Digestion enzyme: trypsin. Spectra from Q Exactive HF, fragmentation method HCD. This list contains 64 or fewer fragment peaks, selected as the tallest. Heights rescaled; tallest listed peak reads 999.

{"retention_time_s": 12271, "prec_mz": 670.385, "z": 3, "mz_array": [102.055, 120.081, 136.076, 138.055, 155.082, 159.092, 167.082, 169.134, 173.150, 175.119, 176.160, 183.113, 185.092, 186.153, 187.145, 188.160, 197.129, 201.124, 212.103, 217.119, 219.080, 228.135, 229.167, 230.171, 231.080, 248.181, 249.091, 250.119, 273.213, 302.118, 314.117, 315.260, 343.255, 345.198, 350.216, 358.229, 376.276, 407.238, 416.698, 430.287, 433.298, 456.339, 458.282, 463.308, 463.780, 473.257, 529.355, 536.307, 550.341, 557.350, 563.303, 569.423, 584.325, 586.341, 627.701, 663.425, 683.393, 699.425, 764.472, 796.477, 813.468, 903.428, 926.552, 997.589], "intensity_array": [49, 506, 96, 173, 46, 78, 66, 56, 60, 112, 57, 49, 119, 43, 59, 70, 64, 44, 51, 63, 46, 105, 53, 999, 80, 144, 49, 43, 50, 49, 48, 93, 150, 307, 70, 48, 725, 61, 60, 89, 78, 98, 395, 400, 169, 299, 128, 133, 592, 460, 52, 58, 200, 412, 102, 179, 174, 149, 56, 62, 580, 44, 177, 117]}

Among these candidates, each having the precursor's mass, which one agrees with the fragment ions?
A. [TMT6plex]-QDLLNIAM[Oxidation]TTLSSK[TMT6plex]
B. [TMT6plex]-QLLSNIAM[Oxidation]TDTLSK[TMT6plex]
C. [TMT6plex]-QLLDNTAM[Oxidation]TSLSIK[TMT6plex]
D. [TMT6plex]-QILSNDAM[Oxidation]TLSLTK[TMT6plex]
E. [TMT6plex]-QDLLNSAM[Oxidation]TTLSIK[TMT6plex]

[TMT6plex]-QDLLNIAM[Oxidation]TTLSSK[TMT6plex], option A.

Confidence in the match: 99%
Matched peaks: 230.171: whole tag, 358.229: b1, 376.276: y1, 463.308: y2, 473.257: b2, 550.341: y3, 586.341: b3, 663.425: y4, 699.425: b4, 764.472: y5, 813.468: b5, 926.552: b6, 997.589: b7